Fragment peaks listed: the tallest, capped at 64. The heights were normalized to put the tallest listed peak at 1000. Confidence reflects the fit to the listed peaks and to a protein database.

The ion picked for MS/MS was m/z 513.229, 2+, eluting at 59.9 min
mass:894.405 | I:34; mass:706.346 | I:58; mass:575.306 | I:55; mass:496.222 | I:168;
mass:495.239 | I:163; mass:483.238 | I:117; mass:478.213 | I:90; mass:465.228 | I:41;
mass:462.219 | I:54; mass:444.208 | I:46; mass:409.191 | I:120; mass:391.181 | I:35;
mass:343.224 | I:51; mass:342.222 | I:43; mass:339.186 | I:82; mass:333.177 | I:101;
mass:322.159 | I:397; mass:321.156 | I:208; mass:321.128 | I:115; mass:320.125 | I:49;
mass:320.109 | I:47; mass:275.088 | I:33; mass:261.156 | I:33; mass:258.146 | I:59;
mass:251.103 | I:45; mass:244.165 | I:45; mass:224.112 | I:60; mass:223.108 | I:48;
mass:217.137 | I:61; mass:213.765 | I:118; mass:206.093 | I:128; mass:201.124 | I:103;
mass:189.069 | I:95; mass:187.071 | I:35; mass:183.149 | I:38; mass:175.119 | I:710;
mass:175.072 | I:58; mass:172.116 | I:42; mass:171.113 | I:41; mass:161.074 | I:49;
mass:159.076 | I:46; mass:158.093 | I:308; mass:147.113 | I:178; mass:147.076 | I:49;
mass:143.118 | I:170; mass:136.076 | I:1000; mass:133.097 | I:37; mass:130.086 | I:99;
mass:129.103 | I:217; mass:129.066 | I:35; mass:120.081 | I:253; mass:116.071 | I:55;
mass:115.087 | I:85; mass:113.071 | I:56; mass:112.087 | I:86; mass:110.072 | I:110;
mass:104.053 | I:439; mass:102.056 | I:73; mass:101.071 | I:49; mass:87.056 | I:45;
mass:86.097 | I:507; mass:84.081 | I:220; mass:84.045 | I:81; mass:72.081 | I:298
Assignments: imm E-H2O (84.05), imm K-NH3 (84.08), imm L/I (86.10), imm E (102.06), imm M (104.05), y1-H2O (129.10), y1-NH3 (130.09), y1 (147.11), a2 (161.07), b2 (189.07), y2-H2O (258.15), b3 (320.11), y3 (333.18), y4-H2O (444.21), y4 (462.22), y5 (575.31), y6 (706.35), y8 (894.41)
Ranked matches: {"MGMMLEGEK": "99%"}
Mods: none | Molecular formula: C41H72N10O14S3 | Explained intensity: 29% | Bonds covered: 7 of 8 | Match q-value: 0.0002 | Measured neutral mass: 1024.443 Da

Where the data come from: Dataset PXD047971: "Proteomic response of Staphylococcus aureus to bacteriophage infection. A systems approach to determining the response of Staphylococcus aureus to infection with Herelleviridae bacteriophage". The sample originates from Staphylococcus aureus. The sample: strain: SA191REV (sequence type 239); material: cells; medium: LB. Peptides were generated by digestion with trypsin. These spectra were measured on Q Exactive HF.